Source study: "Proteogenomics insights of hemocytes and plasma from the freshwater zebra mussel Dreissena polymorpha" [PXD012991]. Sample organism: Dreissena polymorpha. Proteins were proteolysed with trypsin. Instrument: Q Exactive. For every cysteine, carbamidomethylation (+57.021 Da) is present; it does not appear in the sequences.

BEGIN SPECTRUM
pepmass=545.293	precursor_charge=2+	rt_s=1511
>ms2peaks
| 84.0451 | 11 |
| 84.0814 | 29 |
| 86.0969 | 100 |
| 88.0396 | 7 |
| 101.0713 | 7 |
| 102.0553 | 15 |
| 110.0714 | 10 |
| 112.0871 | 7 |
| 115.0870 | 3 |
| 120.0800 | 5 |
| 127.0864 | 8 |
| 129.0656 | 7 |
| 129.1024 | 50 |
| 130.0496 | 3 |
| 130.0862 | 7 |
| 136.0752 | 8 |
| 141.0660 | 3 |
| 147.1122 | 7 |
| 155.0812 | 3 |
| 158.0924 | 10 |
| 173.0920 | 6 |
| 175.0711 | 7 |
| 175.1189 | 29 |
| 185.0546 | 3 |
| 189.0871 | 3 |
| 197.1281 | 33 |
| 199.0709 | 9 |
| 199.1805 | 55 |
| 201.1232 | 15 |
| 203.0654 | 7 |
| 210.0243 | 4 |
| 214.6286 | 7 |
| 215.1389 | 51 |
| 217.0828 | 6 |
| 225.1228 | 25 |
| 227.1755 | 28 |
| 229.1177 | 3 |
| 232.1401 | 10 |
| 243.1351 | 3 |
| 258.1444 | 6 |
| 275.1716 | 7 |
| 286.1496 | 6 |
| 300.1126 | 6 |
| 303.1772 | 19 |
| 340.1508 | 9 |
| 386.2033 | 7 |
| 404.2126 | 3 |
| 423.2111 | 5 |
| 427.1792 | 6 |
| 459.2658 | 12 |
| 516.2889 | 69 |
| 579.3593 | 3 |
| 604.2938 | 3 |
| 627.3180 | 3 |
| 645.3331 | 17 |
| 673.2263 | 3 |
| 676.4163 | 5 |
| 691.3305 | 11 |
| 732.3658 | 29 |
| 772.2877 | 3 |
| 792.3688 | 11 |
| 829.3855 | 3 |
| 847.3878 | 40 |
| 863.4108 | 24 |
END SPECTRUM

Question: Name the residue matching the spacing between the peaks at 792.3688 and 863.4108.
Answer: Here the gap is 71.0420, a match for alanine (A) with its residue mass of 71.0371.

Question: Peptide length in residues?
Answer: Residues: 10.

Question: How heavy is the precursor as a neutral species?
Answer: The calculation (m/z − 1.00728) × 2 returns 1088.571 Da.

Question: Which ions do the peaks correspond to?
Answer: imm(E-18) = 84.05, imm(K-17) = 84.08, imm(L/I) = 86.10, imm(Q) = 101.07, imm(E) = 102.06, y1-18 = 129.10, y1-17 = 130.09, y1 = 147.11, a2 = 199.18, b2 = 227.18, y2-17 = 258.14, y2 = 275.17, y3-18 = 386.20, y3 = 404.21, y5 = 604.29, y6 = 691.33, y7 = 792.37, y8 = 863.41

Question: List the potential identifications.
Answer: {"LLATSAEEQK": 0.99}
Probable co-eluting peptide: ELDSEGGVAGR (2+), giving y1 = 175.12, y2 = 232.14, b2 = 243.14, y3 = 303.18, y5 = 459.27, y6 = 516.29, y7 = 645.33, y8 = 732.37, y9 = 847.39